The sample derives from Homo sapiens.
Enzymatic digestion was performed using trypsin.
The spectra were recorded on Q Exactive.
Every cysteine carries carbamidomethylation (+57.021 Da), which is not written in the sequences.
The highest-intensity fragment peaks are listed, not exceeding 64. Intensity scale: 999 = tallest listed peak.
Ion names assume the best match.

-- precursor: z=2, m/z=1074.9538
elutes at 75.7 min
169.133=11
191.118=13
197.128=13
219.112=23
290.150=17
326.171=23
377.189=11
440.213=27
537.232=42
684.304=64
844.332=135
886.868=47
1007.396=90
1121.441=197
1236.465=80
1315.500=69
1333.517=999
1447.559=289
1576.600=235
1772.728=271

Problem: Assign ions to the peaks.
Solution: y4 (537.232) | y5 (684.304) | y6 (844.332) | y7 (1007.396) | y8 (1121.441) | y9 (1236.465) | y10 (1333.517) | y11 (1447.559) | y12 (1576.600) | y14^2 (886.868) | b2 (219.112) | b3 (290.150) | y10-H2O (1315.500) | a2 (191.118) | internal-PV-CO (169.133) | internal-PV (197.128) | internal-PVE (326.171) | internal-PVEN (440.213)

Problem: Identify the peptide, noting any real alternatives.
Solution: AFASPVENPDNYCFCTEK
Conf.: high
Also possible: none found